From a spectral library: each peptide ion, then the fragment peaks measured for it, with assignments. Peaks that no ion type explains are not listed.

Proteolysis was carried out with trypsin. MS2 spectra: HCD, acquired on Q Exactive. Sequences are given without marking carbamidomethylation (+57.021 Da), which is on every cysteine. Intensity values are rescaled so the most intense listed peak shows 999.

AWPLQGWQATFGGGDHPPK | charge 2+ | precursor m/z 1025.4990
110.071	34	H immonium
147.112	50	y1
159.091	64	W immonium
183.149	261	internal-PL-CO
211.144	226	internal-PL
230.128	139	a2
235.118	60	internal-HP
242.149	49	internal-LQ
244.165	185	y2
258.123	363	b2
323.208	53	y3-H2O
339.202	525	internal-PLQ
341.217	999	y3
355.177	144	b3
372.165	81	internal-QGW
396.222	102	internal-PLQG
460.267	119	y4-H2O
468.260	38	b4
478.276	309	y4
582.303	83	internal-PLQGW
653.339	43	b6
707.344	59	y7
710.361	98	internal-PLQGWQ
764.367	223	y8
782.863	48	y15-H2O++
783.362	124	y15-NH3++
791.868	78	y15++
848.415	33	y16++
887.937	57	y17-H2O++
888.434	97	y17-NH3++
896.939	438	y17++
911.434	154	y9
1012.484	239	y10
1065.508	36	y11-H2O
1083.520	270	y11
1193.562	41	y12-H2O
1194.554	130	y12-NH3
1211.574	182	y12
1397.662	97	y13
1454.677	347	y14
1565.719	73	y15-NH3
1582.742	63	y15
1792.878	54	y17
P(correct): 99%

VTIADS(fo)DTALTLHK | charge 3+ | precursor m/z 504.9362
110.071	276	H immonium
129.102	215	y1-H2O
130.086	125	y1-NH3
147.112	283	y1
173.128	999	a2
183.113	207	b2-H2O
201.123	558	b2
266.161	198	y2-H2O
284.170	421	y2
296.197	165	b3-H2O
346.087	119	internal-DS(fo)D
352.197	96	internal-TLH
397.254	175	y3
498.307	350	y4
507.266	192	y9++
564.777	117	y10++
600.298	139	y11++
611.387	328	y5
682.424	288	y6
783.473	351	y7
898.491	131	y8
1013.524	218	y9
1128.551	218	y10
1199.579	236	y11
P(correct): 90%

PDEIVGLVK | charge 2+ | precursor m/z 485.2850
129.102	561	y1-H2O
130.086	562	y1-NH3
143.118	90	internal-GL-CO
147.113	895	y1
171.112	119	internal-GL
185.092	841	a2
185.164	83	internal-IV-CO
213.086	999	b2
213.159	106	internal-IV
215.138	117	internal-EI-CO
228.171	93	y2-H2O
243.134	117	internal-EI
245.077	290	internal-DE
246.181	531	y2
270.181	410	internal-IVG
314.133	97	a3
341.253	105	y3-H2O
342.129	894	b3
342.201	70	internal-EIV
358.160	340	internal-DEI
359.266	121	y3
369.248	97	internal-VGLV
383.265	89	internal-IVGL
399.225	142	internal-EIVG
416.286	708	y4
427.218	211	a4
455.214	365	b4
515.353	586	y5
593.291	73	b6-H2O
628.440	276	y6
739.466	93	y7-H2O
757.480	463	y7
872.506	901	y8
P(correct): 99%

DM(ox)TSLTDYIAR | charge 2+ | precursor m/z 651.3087
136.076	191	Y immonium
175.119	426	y1
199.071	154	b2-CH4SO
201.123	95	internal-SL
229.128	113	y2-NH3
246.155	225	y2
263.070	856	b2
300.117	170	b3-CH4SO
346.106	175	b3-H2O
359.238	150	y3
364.116	147	b3
433.136	147	b4-H2O
522.302	802	y4
637.328	319	y5
738.378	994	y6
851.462	638	y7
938.492	898	y8
1021.531	137	y9-H2O
1039.539	999	y9
P(correct): 99%